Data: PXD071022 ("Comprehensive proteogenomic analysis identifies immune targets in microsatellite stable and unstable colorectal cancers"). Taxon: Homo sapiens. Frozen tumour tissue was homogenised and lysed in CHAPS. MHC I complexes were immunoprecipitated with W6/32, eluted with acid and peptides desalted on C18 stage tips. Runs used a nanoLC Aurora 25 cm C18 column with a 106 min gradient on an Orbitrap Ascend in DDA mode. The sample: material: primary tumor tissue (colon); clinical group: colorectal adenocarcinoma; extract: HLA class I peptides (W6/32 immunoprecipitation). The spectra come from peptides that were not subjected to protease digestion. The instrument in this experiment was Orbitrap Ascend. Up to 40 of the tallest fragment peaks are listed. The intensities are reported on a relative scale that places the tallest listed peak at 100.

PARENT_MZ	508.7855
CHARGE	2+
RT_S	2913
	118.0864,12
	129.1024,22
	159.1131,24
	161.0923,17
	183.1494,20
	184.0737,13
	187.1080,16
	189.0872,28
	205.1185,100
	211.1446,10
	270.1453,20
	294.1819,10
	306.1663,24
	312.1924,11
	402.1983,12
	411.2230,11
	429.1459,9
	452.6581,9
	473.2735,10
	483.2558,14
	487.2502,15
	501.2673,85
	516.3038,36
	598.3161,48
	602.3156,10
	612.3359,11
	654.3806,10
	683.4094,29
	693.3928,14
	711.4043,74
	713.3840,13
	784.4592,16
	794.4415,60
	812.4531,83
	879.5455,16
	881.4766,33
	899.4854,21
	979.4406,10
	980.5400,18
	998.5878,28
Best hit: GTKDVPITSV [secure, 99%]
Explained intensity: 79%
Protein's organism: Homo sapiens
Measured neutral mass: 1015.556 Da
Order not shown by the fragments: G1-D4
Peaks accounted for:
* 118.0864 = y(1)
* 161.0923 = TS-28 internal
* 183.1494 = PI-28 internal
* 187.1080 = y(2)-18
* 189.0872 = TS internal
* 205.1185 = y(2)
* 211.1446 = PI internal
* 270.1453 = b(3)-17
* 294.1819 = PIT-18 internal
* 306.1663 = y(3)
* 312.1924 = PIT internal
* 402.1983 = b(4)
* 473.2735 = a(5)
* 483.2558 = b(5)-18
* 501.2673 = b(5)
* 516.3038 = y(5)
* 598.3161 = b(6)
* 683.4094 = a(7)
* 693.3928 = b(7)-18
* 711.4043 = b(7)
* 784.4592 = a(8)
* 794.4415 = b(8)-18
* 812.4531 = b(8)
* 881.4766 = b(9)-18
* 899.4854 = b(9)